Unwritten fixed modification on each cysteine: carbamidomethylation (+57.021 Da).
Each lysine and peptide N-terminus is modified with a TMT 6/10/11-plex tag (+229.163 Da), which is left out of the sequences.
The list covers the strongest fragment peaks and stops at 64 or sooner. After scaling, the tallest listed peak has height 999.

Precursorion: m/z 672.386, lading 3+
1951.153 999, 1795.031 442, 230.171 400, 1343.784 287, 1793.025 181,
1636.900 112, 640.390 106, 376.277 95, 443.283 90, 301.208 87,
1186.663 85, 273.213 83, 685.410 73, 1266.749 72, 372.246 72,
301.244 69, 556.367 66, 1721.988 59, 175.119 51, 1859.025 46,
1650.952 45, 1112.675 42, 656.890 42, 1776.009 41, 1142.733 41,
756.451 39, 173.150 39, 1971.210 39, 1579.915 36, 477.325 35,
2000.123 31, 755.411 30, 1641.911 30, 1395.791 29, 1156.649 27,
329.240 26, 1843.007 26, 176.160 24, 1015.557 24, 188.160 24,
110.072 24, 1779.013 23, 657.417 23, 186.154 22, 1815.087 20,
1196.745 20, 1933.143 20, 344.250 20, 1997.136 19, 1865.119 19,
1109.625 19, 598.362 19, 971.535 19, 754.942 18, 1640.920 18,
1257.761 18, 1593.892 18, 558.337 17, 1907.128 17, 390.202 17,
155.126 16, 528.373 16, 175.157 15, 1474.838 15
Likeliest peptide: AAALEAM[Oxidation]KDYTK, probability 99%
Mods: oxidation on M7
Theoretical neutral mass: 2014.1377 Da
Bonds covered: 11 of 11
From protein: Stress-induced-phosphoprotein 1 (STIP1, P31948)
Position in protein: 435-446
Taxon: Homo sapiens
Neutral mass: 2014.136 Da
Order not fixed by the main ion series: none
Ion assignments:
tag ion: 230.17
y3: 640.39
y1: 376.28
b3: 443.28
b1: 301.21
a1: 273.21
b5: 685.41
y7-CH4SO: 1266.75
b2: 372.25
b4: 556.37
y11-CH4SO: 1650.95
y5: 1112.68
b6: 756.45
y10-CH4SO: 1579.92
y2: 477.33
y4: 755.41
y8-CH4SO: 1395.79
a5: 657.42
b8-CH4SO: 1196.75
a2: 344.25
a4: 528.37
b10-CH4SO: 1474.84

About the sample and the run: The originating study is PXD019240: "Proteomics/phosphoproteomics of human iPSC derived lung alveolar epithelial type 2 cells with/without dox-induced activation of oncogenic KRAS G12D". The sample was prepared from Homo sapiens. Conditions of this sample: strain: iPSC line with NKX2-1 GFP and SFTPC tdTomato reporters; material: iPSC-derived alveolar epithelial type 2 cells; genotype: doxycycline-inducible KRAS G12D in AAVS1; extract: whole proteome; tmt mix: doxycycline vs vehicle. Digestion of the proteins employed trypsin. The peptides were measured on Q Exactive HF-X. Fragment m/z values are singly charged equivalents where a charge could be assigned, and as recorded otherwise.